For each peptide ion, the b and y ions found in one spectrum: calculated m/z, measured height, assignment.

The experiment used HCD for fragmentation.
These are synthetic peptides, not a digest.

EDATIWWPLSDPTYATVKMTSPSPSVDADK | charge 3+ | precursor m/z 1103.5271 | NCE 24
[1103.521,100] = y11+
[1204.089,55] = y23++
[1297.128,19] = y24++
[1390.168,19] = y25++
[997.991,7] = y19++
[530.246,6] = b5+
[716.325,6] = b6+
[902.404,5] = b7+
[417.162,4] = b4+
[915.442,3] = y9+
[1055.504,2] = y20++
[1155.562,2] = y22++
[1446.710,2] = y26++
[316.114,1] = b3+
[731.357,1] = y7+
[1002.474,1] = y10+
[1234.562,1] = y12+
[1362.657,1] = y13+

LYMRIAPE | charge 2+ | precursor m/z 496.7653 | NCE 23
[748.417,100] = b6+
[245.113,88] = y2+
[716.376,58] = y6+
[879.439,20] = y7+
[277.155,14] = b2+
[677.380,8] = b5+
[316.150,6] = y3+
[423.239,6] = b7++
[585.336,6] = y5+
[845.470,6] = b7+
[374.712,5] = b6++
[564.296,4] = b4+
[339.194,1] = b5++

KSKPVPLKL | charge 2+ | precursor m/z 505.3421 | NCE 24
[439.795,100] = b8++
[750.487,49] = b7+
[881.582,27] = y8+
[260.197,25] = y2+
[470.334,24] = y4+
[540.350,21] = b5+
[666.455,20] = y6+
[344.229,10] = b3+
[216.134,9] = b2+
[794.550,7] = y7+
[375.747,5] = b7++
[397.779,4] = y7++
[132.102,3] = y1+
[373.281,3] = y3+
[441.295,3] = y8++
[878.582,3] = b8+

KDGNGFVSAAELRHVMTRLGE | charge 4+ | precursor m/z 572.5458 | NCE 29
[785.412,100] = y14++
[706.377,42] = y12++
[741.896,39] = y13++
[619.283,35] = b6+
[523.944,22] = y14+++
[834.946,19] = y15++
[670.859,17] = y11++
[606.338,11] = y10++
[718.352,11] = b7+
[472.215,9] = b5+
[494.920,7] = b14+++
[148.060,6] = y1+
[556.966,6] = y15+++
[471.254,5] = y12+++
[310.145,4] = b6++
[403.196,4] = b8++
[575.315,4] = y5+
[720.360,4] = y20+++
[805.384,3] = b8+
[549.795,2] = y9++
[673.347,2] = b13++
[876.421,2] = b9+
[908.480,2] = y16++
[447.575,1] = y11+++
[682.018,1] = y19+++

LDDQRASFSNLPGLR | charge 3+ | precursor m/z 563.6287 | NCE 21
[442.277,100] = y4+
[624.304,30] = b11++
[567.762,27] = b10++
[221.642,19] = y4++
[730.884,18] = y13++
[788.397,13] = y14++
[229.118,10] = b2+
[555.361,9] = y5+
[669.404,8] = y6+
[510.741,7] = b9++
[756.436,7] = y7+
[1134.517,6] = b10+
[467.225,4] = b8++
[673.370,4] = y12++
[278.184,3] = y5++
[345.224,3] = y3+
[378.722,3] = y7++
[393.691,3] = b7++
[786.374,3] = b7+
[933.442,3] = b8+
[1247.601,3] = b11+
[344.145,2] = b3+
[452.256,2] = y8++
[609.341,2] = y11++
[1020.474,2] = b9+
[350.175,1] = b6++
[903.505,1] = y8+

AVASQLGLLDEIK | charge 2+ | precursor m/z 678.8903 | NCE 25
[787.456,100] = y7+
[1186.668,62] = y11+
[900.540,57] = y8+
[171.113,43] = b2+
[1115.631,39] = y10+
[242.150,21] = b3+
[570.325,20] = b6+
[617.350,18] = y5+
[504.266,17] = y4+
[593.838,17] = y11++
[1028.599,17] = y9+
[457.241,14] = b5+
[329.182,11] = b4+
[730.435,11] = y6+
[147.113,10] = y1+
[558.319,10] = y10++
[260.197,7] = y2+
[389.239,5] = y3+
[514.803,5] = y9++
[740.430,4] = b8+
[853.514,4] = b9+
[1097.584,4] = b11+
[627.346,3] = b7+
[643.372,2] = y12++
[968.541,2] = b10+
[1210.668,2] = b12+

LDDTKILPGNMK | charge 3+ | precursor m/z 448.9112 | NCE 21
[616.321,100] = y11++
[546.270,98] = y5+
[558.808,59] = y10++
[686.372,38] = b6+
[273.639,33] = y5++
[448.758,23] = b8++
[501.294,21] = y9++
[229.118,20] = b2+
[400.232,13] = b7++
[799.456,13] = b7+
[573.288,12] = b5+
[659.354,11] = y6+
[772.439,9] = y7+
[343.690,5] = b6++
[445.193,4] = b4+
[330.181,3] = y6++
[344.145,3] = b3+
[147.113,2] = y1+
[450.770,2] = y8++